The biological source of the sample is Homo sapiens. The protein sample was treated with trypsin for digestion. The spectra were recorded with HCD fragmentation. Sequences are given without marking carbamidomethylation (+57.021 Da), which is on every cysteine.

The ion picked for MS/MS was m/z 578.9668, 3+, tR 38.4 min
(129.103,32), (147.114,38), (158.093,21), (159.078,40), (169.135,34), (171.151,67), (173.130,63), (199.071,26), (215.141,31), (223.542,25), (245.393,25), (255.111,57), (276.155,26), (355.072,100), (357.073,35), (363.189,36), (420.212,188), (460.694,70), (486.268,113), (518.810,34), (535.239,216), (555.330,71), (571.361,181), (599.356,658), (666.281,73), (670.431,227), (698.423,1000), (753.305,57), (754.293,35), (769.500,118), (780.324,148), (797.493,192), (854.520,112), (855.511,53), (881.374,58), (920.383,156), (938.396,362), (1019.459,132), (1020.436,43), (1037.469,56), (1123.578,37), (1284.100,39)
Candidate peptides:
1) DRITLVVGTNMDGSEK 0.99
Calculated monoisotopic mass: 1733.8618 Da
Mass error: +9.7 ppm
Intensity explained: 86%
Bond coverage: 12 of 15
Protein: Tigger transposable element-derived protein 4 (TIGD4, Q8IY51)
Residues: 212-227
Taxon: Homo sapiens
Observed mass: 1733.879 Da
Residues whose order the peaks leave open: D1-T4
Ion assignments:
y1 147.114
y2 276.155
y3 363.189
y4 420.212
y5 535.239
y6 666.281
y7 780.324
y8 881.374
y9 938.396
y10 1037.469
b4 486.268
b5 599.356
b6 698.423
b7 797.493
b8 854.520
y1-H2O 129.103
y9-H2O 920.383
y9-H2O++ 460.694
y10-H2O 1019.459
y10-NH3 1020.436
b2-NH3 255.111
a5 571.361
a6 670.431
a7 769.500
int GT 159.078
int IT 215.141